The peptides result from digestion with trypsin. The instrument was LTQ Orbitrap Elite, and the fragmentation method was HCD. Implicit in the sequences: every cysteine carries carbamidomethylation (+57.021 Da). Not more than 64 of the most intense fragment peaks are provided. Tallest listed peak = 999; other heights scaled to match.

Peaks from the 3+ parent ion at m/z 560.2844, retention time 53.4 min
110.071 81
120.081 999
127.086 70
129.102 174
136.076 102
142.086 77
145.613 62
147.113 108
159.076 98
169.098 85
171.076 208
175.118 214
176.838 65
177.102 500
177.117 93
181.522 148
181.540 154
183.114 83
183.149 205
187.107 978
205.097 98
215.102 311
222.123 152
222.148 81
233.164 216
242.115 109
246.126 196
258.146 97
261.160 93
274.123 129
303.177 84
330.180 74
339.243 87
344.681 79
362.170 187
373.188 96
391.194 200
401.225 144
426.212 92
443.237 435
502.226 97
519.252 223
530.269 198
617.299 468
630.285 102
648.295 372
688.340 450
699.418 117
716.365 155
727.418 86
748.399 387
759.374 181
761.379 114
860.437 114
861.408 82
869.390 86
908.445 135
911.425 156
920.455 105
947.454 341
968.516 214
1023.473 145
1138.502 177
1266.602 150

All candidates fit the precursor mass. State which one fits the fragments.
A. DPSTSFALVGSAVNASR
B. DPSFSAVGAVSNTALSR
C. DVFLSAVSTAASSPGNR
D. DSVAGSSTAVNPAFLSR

C fits best.

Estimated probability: 99%
What each peak is:
120.081,imm(F)
159.076,int SA
175.118,y1
187.107,a2
215.102,b2
222.123,y4²⁺
233.164,int FL-CO
242.115,int SPG
258.146,int SAV
261.160,int FL
362.170,b3
426.212,y4-NH3
443.237,y4
530.269,y5
617.299,y6
688.340,y7
759.374,y8
947.454,y10
Probably mixed in: GFPIKDDFLEQSER/3 at m/z 560.95, with b2 205.097, y3 391.194, y4 519.252, y5 648.295, y6 761.379, y7 908.445, b8 920.455, y8 1023.473, y9 1138.502, y10 1266.602